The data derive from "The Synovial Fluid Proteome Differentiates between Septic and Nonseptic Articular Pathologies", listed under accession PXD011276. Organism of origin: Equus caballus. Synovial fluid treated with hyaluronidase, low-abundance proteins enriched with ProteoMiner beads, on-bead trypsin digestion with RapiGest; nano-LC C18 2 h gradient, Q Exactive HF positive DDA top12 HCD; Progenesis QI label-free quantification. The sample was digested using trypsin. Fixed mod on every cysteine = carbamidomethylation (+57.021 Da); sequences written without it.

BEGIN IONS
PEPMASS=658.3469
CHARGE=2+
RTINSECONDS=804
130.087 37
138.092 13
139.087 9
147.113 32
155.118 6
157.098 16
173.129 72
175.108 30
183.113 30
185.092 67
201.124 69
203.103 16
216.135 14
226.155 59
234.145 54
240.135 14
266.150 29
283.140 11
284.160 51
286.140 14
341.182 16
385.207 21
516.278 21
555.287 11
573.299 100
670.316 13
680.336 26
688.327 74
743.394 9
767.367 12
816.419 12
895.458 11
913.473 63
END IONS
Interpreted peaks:
  147.113 y1
  234.145 y2
  516.278 y5
  573.299 y6
  688.327 y7
  816.419 y8
  913.473 y9
  201.124 b2
  743.394 b7
  130.087 y1-NH3
  216.135 y2-H2O
  555.287 y6-H2O
  670.316 y7-H2O
  895.458 y9-H2O
  183.113 b2-H2O
  284.160 b3-H2O
  385.207 b4-H2O
  173.129 a2
  175.108 internal-TT-CO
  185.092 internal-TT-H2O
  203.103 internal-TT
  226.155 internal-PK
  283.140 internal-PGQ
  341.182 internal-PKN(+0.98)
Best match: VTTTPKN(+0.98)GPGQSK
Chance of being right: 99%
Mods: deamidation on N7
Elemental formula: C55H94N16O21
Calculated mass: 1314.6779 Da
Precursor mass error: +1.0 ppm
Backbone bonds with an ion: 8 of 12
Source protein: Fibronectin (FN1, Q28377)
Location: 1665-1677
Species: Equus caballus